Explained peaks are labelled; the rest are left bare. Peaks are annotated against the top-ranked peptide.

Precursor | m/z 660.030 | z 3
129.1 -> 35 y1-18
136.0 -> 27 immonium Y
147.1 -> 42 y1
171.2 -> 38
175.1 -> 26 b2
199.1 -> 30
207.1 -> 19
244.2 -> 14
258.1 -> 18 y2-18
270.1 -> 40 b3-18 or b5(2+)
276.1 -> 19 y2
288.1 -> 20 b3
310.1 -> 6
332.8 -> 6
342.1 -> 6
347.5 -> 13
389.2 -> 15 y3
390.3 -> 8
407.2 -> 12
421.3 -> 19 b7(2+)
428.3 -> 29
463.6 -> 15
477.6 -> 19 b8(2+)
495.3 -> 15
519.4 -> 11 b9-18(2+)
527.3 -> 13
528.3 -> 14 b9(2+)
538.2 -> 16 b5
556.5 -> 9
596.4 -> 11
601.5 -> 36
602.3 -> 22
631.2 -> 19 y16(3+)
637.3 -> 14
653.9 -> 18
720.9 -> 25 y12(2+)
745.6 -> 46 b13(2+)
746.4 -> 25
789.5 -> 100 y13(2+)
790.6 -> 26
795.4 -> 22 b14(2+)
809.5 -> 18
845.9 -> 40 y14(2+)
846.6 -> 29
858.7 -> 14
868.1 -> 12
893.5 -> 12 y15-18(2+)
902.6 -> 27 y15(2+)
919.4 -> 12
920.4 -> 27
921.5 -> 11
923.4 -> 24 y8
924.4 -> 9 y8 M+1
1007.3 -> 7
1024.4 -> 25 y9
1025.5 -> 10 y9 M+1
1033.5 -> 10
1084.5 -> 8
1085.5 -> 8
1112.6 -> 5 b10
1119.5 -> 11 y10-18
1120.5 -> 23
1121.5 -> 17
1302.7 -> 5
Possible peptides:
  SSLIHRFLTGSYQVLEK | confident
PTMs: none | Monoisotopic mass: 1977.0684 Da | Share of listed intensity explained: 54% | Cleavages seen: 13 of 16 | Protein match: Arf-GAP with GTPase, ANK repeat and PH domain-containing protein 2 (Agap2, Q3UHD9) | Protein positions: 414-430 | Protein's organism: Mus musculus | Order not shown by the fragments: R6-F7, S11-Q13

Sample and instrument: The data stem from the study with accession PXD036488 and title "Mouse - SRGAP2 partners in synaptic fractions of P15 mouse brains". Organism of origin: Mus musculus. Experimental condition: strain: Swiss; material: brain synaptic membrane fraction; time: postnatal day 15; extract: co-immunoprecipitation, on-bead tryptic digest. Protease for the digest: trypsin. The measurements used Orbitrap Fusion as the mass spectrometer and HCD for fragmentation. Fragment tolerance: 0.5 m/z.